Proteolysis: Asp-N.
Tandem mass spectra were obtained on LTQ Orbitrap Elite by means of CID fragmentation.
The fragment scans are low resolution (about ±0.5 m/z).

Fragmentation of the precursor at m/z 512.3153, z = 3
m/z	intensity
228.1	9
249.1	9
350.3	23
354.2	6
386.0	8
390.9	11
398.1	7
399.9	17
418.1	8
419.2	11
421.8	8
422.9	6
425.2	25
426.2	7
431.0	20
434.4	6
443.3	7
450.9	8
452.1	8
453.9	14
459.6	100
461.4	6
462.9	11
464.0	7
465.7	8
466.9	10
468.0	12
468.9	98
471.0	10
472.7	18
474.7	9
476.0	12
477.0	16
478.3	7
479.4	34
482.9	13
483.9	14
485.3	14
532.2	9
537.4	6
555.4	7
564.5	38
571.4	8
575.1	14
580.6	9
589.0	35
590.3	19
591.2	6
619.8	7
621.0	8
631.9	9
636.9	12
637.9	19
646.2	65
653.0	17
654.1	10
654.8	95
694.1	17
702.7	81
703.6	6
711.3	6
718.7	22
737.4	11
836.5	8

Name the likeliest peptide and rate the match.
VKKNTKVSNKYII
Reliability: 0.99

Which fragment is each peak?
468.9	b_12+++
654.8	y_11++
702.7	b_12++
646.2	b_11++
564.5	b_10++
479.4	y_12+++
350.3	b_6++
718.7	y_12++
590.3	y_10++
399.9	b_7++
482.9	y_8++
737.4	y_6
390.9	b_7-H2O++
419.2	y_7++
228.1	b_2
571.4	b_5
836.5	y_7
443.3	b_8++

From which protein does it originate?
Large ribosomal subunit protein eL22 (rpl22, Q09668), residues 2 to 14.

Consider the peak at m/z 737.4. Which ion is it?
That peak, m/z 737.4, is y_6: the last 6 residues (SNKYII), charge 1+.